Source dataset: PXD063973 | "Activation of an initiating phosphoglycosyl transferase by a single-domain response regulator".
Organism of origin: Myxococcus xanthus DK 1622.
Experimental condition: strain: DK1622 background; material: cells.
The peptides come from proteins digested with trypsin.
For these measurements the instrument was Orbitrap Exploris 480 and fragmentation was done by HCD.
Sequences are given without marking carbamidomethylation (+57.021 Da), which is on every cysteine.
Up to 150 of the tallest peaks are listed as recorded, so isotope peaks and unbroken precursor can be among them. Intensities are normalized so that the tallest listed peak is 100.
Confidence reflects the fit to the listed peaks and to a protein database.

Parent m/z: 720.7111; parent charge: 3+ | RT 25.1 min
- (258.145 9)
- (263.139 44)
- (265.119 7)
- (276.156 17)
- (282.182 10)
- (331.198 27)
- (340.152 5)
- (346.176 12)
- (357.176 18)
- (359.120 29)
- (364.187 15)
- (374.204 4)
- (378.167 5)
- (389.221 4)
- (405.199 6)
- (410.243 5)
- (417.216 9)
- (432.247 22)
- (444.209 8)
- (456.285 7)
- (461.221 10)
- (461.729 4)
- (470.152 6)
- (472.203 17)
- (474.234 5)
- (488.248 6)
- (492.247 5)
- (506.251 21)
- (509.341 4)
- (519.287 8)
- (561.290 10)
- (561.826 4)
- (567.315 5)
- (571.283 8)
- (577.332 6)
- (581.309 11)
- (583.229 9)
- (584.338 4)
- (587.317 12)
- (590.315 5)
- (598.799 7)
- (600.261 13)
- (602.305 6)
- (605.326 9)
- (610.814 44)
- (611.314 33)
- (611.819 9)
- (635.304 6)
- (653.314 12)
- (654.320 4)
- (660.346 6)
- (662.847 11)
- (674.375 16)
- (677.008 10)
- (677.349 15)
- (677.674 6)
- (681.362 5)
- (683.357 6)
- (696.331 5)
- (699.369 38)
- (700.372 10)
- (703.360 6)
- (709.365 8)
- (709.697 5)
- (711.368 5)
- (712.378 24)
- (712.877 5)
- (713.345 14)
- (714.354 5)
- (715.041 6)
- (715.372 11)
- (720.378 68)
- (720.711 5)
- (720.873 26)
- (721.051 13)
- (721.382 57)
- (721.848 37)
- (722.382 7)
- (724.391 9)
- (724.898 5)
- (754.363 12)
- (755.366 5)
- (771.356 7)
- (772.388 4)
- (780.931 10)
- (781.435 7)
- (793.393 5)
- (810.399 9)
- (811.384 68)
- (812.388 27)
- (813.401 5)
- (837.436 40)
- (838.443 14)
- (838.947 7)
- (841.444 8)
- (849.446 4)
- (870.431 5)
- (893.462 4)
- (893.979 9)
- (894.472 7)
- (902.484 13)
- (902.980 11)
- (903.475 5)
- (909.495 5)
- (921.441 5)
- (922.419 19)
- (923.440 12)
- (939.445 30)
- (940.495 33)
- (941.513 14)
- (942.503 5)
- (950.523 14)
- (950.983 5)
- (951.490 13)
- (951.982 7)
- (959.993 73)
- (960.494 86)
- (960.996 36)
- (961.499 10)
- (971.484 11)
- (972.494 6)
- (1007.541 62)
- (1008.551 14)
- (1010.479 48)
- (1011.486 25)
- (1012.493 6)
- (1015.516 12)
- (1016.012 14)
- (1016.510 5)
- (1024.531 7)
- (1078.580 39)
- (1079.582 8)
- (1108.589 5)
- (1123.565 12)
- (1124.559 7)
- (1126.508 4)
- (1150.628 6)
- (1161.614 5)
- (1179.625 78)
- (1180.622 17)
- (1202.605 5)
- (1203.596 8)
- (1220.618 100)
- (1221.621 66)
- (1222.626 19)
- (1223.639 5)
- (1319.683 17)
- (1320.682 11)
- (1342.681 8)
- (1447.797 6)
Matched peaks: 276.156 is y2 +EK | 405.199 is y3 +E | 506.251 is y4 +T | 653.314 is y5 +F | 754.363 is y6 +T | 811.384 is y7 +G | 939.445 is y8 +Q | 1010.479 is y9 +A | 1123.565 is y10 +L | 1220.618 is y11 +P | 610.814 is y11²⁺ | 1319.683 is y12 +V | 660.346 is y12²⁺ | 1447.797 is y13 +K | 724.391 is y13²⁺ | 780.931 is y14²⁺ +I | 902.484 is y16²⁺ +QD | 959.993 is y17²⁺ +D | 357.176 is b3 +LQD | 600.261 is b5 +QD | 713.345 is b6 +I | 841.444 is b7 +K | 519.287 is b9²⁺ +VP | 258.145 is y2-H2O | 635.304 is y5-H2O | 921.441 is y8-H2O | 922.419 is y8-NH3 | 461.221 is y8-H2O²⁺ | 1202.605 is y11-H2O | 1203.596 is y11-NH3 | 602.305 is y11-NH3²⁺ | 893.462 is y16-H2O²⁺ | 893.979 is y16-NH3²⁺ | 950.983 is y17-H2O²⁺ | 951.490 is y17-NH3²⁺ | 1015.516 is y18-NH3²⁺ | 340.152 is b3-NH3 | 583.229 is b5-NH3 | 696.331 is b6-NH3 | 567.315 is b10-NH3²⁺ | 715.041 is parent-NH3³⁺ | 720.711 is parent³⁺ | 282.182 is internal PLA | 359.120 is internal DQD | 378.167 is internal FTE | 410.243 is internal PLAQ | 456.285 is internal DIKV | 472.203 is internal DQDI | 611.314 is y11²⁺ M+1 | 611.819 is y11²⁺ M+2 | 654.320 is y5 M+1 | 714.354 is b6 M+1 | 715.372 is parent-NH3³⁺ M+1 | 724.898 is y13²⁺ M+1 | 755.366 is y6 M+1 | 781.435 is y14²⁺ M+1 | 812.388 is y7 M+1 | 894.472 is y16-NH3²⁺ M+1 | 902.980 is y16²⁺ M+1 | 903.475 is y16²⁺ M+2 | 960.494 is y17²⁺ M+1 | 960.996 is y17²⁺ M+2 | 961.499 is y17²⁺ M+3 | 1011.486 is y9 M+1 | 1012.493 is y9 M+2 | 1016.012 is y18-NH3²⁺ M+1 | 1016.510 is y18-NH3²⁺ M+2 | 1124.559 is y10 M+1 | 1221.621 is y11 M+1 | 1222.626 is y11 M+2 | 1223.639 is y11 M+3 | 1320.682 is y12 M+1
Best hit: LQDQDIKVPLAQGTFTEEK
ID confidence: very strong
PTMs: none
Monoisotopic mass: 2159.1110 Da
Explained intensity: 52%
Protein match: Uncharacterized protein (MXAN_3953, Q1D5E0)
Neutral mass: 2159.111 Da